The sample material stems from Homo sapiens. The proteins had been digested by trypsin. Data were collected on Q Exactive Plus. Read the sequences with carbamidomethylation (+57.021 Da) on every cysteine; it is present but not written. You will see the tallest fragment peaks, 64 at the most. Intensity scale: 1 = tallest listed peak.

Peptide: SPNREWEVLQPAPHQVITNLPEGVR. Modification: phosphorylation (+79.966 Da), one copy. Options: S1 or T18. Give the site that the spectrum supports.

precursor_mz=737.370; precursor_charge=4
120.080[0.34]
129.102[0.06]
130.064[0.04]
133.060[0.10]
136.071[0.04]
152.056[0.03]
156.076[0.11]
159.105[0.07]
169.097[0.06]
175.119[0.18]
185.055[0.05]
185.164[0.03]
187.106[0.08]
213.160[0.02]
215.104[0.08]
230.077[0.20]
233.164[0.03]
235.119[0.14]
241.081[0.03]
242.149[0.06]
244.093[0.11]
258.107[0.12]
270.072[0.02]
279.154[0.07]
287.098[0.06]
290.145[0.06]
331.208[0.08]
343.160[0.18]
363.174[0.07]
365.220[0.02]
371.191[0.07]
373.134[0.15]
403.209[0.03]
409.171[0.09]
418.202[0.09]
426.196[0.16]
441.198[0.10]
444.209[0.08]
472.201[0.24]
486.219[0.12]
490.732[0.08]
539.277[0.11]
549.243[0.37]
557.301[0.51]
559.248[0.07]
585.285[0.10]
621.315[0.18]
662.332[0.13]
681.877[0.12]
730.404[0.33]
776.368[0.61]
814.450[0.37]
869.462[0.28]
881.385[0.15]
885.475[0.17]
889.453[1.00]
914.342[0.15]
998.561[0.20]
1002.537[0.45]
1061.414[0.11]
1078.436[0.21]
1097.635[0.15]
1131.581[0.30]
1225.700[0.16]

The fragment evidence, y13 2+ at 730.404, y15 2+ at 814.450 and b8 at 1078.436, agrees with S1 but not with T18. The peptide is S[+79.9663]PNREWEVLQPAPHQVITNLPEGVR, with the modification on S1.

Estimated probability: 99%
Peak assignments:
175.12  y1
279.15  y5 2+
331.21  y3
363.17  int. PHQ
403.21  int. PAPH
441.20  b7-H3PO4 2+
490.73  b8-H3PO4 2+
557.30  y5
681.88  y12 2+
730.40  y13 2+
814.45  y15 2+
869.46  y16-H2O 2+
881.39  b7-H3PO4
885.48  y8
998.56  y9
1061.41  b8-NH3
1078.44  b8
1097.64  y10
1225.70  y11